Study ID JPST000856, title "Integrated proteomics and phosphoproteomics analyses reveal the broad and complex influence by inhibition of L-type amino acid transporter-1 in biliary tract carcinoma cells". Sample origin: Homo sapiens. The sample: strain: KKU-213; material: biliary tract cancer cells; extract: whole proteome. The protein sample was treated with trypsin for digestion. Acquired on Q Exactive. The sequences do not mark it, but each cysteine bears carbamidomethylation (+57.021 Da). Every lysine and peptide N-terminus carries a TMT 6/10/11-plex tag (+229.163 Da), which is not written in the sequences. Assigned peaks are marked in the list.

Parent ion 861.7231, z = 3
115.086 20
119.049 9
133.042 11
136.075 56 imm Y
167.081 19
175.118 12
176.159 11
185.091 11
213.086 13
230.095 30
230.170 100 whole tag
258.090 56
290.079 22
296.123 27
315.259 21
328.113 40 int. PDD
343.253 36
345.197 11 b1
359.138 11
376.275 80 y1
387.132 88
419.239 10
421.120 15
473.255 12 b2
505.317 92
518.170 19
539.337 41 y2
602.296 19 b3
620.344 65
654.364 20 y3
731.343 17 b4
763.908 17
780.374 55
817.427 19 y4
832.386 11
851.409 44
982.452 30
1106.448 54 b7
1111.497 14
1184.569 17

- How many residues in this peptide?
  It contains 17 residues.

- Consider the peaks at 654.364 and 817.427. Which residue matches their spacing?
  The peaks are 163.063 apart, matching tyrosine (Y) with residue mass 163.063.

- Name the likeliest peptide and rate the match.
  DQEEEMDYAPDDVYDYK
Confidence: 0.99
Other possibilities: none found

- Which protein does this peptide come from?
  RNA polymerase II-associated factor 1 homolog (PAF1, Q8N7H5), residues 274 to 290.

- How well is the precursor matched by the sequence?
  The theoretical m/z is 861.7210, which gives an error of +2.4 ppm.

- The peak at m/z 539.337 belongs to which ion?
  The peak at m/z 539.337 is the ion y2, which here means the last 2 residues (YK), charge 1+.